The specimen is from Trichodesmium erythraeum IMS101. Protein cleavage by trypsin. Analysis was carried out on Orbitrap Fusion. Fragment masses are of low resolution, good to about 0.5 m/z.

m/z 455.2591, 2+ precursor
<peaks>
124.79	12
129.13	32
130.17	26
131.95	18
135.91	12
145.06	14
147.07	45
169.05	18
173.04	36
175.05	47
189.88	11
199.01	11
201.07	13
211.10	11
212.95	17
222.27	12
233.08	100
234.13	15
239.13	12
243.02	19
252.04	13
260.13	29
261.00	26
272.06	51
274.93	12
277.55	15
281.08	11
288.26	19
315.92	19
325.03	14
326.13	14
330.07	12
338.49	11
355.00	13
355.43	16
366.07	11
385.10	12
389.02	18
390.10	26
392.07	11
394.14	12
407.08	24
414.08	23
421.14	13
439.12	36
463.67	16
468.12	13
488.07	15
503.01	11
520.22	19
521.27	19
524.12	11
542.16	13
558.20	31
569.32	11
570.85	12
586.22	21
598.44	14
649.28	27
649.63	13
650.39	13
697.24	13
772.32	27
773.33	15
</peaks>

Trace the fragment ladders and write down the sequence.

The precursor, m/z 455.2591 with charge state 2+, has neutral mass 908.504 Da.

From the C-terminus, the y series, with water plus one proton (19.018) as its origin:
y1 147.07: +128.05 = K/Q
y2 260.13: +113.06 = L/I
y3 407.08: +146.95 = F
y4 520.22: +113.14 = L/I
y5 649.28: +129.06 = E
Taking the last y ion from MH+ leaves 260.23 = a gap consistent with E + M, or F + L/I, or L/I + M(+15.99), or P + Y

Beginning at a proton (1.007), read the b ions from the N-terminus:
b2 261.00: +259.99 = a gap consistent with E + M, or F + L/I, or L/I + M(+15.99), or P + Y
b3 390.10: +129.10 = E

Partial sequence: [gap 259.99]ELFL(K/Q). L is written for L/I.

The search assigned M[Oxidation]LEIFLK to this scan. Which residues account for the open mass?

Gap 259.99 -> M[Oxidation]L (260.119)
Its calculated mass is 908.504 Da, and the precursor gives 908.504.

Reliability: 99%
Fragment assignments: y(1) 147.07; a(2) 233.08; b(2)-H2O 243.02; y(2) 260.13; b(2) 261.00; b(3) 390.10; y(3) 407.08; y(4) 520.22; y(5) 649.28